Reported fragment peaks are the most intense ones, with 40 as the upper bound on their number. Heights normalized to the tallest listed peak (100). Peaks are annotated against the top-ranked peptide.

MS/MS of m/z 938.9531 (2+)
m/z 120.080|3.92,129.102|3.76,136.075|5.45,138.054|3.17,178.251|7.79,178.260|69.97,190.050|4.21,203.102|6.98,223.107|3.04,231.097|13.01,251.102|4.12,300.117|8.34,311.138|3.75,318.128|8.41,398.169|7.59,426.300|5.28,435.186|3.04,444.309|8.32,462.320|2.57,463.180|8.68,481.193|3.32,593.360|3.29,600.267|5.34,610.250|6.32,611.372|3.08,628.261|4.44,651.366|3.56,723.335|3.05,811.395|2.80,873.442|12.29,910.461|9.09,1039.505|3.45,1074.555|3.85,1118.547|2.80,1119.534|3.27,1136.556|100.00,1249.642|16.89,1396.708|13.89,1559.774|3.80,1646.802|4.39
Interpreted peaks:
120.080,imm(F)
136.075,imm(Y)
203.102,a2
223.107,int. SY-CO
231.097,b2
251.102,int. SY
300.117,b3-H2O
311.138,int. YF
318.128,b3
398.169,int. SYF
463.180,b4-H2O
481.193,b4
600.267,a5
610.250,b5-H2O
628.261,b5
723.335,b6-H2O
811.395,y7
910.461,y8
1039.505,y9
1118.547,y10-H2O
1119.534,y10-NH3
1136.556,y10
1249.642,y11
1396.708,y12
1559.774,y13
1646.802,y14
Best hit: TESYFIPEVRIYDSGT, secure
Chemical formula: C85H125N19O29
Theoretical neutral mass: 1875.8891 Da
Intensity explained: 66%
Protein match: Platelet endothelial cell adhesion molecule (PECAM1, P16284)
Observed mass: 1875.892 Da
Residues the ladder does not order: T1-E2, R10-T16

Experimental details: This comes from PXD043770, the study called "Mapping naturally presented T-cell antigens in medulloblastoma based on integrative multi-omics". This one is from Homo sapiens. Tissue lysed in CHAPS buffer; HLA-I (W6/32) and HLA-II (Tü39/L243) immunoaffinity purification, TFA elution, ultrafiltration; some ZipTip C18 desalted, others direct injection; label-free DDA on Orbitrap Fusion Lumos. Recorded for this sample: material: brain tumor tissue; clinical group: medulloblastoma; extract: HLA class II immunoprecipitation (Tü39 and L243). There was no protease digestion in this experiment. Mass spectrometer: Orbitrap Fusion Lumos. Fragmentation method: HCD.